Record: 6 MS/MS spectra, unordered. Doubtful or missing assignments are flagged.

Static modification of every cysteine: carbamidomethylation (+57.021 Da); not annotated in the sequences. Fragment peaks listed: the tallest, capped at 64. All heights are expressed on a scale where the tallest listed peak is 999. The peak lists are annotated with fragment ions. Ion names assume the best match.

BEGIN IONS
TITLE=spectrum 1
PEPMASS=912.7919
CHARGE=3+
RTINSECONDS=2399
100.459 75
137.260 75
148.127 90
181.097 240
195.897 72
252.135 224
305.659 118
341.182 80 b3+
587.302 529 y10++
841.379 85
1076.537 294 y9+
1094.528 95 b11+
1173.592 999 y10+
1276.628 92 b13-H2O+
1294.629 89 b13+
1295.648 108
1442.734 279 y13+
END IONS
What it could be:
1. [Carbamyl]-SPLLSASHSGNVTPTAPPYLQESSPR | uncertain

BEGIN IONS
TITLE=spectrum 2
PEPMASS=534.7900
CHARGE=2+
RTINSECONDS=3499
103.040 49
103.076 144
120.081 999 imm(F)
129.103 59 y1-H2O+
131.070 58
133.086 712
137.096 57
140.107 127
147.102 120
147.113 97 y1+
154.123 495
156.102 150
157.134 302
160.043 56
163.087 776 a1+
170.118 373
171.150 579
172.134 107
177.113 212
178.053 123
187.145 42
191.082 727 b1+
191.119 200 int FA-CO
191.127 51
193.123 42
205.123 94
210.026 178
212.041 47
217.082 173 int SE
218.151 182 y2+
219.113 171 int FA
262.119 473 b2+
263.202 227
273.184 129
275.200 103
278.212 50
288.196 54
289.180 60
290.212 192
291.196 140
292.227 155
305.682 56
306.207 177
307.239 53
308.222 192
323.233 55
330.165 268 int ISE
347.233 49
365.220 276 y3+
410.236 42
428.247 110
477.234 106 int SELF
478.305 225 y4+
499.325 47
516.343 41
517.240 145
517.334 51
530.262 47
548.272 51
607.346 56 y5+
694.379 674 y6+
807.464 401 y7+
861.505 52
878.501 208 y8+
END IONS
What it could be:
1. [Carbamyl]-FAISELFAK | probable
Explained intensity: 49%

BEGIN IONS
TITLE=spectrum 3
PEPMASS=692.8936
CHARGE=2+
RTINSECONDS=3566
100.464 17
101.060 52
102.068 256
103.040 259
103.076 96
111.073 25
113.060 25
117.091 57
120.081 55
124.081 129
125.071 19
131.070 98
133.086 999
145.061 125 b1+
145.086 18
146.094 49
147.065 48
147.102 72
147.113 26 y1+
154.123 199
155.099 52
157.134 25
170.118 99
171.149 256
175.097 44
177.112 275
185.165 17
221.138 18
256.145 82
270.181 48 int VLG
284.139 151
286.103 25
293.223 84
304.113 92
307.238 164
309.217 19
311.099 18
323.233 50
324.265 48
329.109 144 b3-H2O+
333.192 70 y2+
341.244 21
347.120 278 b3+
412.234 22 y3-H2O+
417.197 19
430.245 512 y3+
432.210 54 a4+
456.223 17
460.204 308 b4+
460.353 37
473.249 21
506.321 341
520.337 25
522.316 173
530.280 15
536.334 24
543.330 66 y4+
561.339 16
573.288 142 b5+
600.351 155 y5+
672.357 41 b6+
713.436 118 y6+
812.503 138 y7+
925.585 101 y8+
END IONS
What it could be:
1. [Carbamyl]-TSDLIVLGLPWK | probable
Explained intensity: 33%

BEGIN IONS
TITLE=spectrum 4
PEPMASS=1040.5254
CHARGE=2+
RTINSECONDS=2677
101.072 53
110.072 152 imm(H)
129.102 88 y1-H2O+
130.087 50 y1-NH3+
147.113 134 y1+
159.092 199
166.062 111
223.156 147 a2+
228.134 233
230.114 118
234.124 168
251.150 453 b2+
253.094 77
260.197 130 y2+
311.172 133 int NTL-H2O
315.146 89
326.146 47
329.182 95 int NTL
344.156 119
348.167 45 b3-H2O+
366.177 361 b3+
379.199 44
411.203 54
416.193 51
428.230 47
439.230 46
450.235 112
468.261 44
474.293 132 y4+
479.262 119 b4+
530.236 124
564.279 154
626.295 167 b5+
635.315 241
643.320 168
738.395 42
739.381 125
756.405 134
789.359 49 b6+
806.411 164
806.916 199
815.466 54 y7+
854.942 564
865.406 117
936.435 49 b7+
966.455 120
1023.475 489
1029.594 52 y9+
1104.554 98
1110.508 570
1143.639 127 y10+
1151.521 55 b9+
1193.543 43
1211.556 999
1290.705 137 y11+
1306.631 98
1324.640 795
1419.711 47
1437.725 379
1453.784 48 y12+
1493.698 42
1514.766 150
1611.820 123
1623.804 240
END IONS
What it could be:
1. LHDLM[Oxidation]YFNTLNNIDVIK selected as M+1 | probable
Explained intensity: 26%

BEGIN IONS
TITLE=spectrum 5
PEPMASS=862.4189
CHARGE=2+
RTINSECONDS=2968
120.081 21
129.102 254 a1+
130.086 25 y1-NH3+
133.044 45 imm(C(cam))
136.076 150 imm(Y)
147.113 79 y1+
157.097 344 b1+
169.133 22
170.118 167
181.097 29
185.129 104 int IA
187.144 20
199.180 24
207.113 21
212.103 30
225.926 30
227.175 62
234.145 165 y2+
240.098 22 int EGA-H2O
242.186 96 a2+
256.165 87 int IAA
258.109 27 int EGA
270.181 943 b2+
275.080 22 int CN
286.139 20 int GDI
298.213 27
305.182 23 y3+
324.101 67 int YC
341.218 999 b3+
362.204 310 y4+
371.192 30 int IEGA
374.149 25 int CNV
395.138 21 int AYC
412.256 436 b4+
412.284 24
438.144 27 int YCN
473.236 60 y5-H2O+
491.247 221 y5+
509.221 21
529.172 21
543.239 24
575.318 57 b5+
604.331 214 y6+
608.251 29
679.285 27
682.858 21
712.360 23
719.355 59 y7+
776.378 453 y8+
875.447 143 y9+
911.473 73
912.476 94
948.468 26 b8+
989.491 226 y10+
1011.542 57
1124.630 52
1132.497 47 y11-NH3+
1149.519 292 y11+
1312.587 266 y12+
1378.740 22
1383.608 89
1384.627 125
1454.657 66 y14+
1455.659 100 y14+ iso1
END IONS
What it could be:
1. [Carbamyl]-LIAAYCNVGDIEGASK | probable
Explained intensity: 85%

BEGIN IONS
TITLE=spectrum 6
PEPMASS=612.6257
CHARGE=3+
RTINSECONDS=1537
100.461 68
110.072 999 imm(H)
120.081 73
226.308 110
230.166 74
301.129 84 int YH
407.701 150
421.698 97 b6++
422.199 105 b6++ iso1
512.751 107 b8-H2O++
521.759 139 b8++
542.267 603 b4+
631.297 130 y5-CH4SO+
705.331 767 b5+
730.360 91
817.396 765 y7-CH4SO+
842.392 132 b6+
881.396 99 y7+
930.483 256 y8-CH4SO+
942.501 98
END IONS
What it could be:
1. [Carbamyl]-NRLDYHISVQNM[Oxidation]MR | outside chance
2. [Carbamyl]-NRLDYHISVQNMM[Oxidation]R | outside chance
These differ only in where the modification sits.

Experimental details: The biological source of the sample is Mus musculus. The sample: strain: NIH3T3; material: cell lysate; extract: biotinylated 20(S)-hydroxycholesterol probe pulldown. Proteolytic enzyme: trypsin. Spectra were acquired by HCD fragmentation.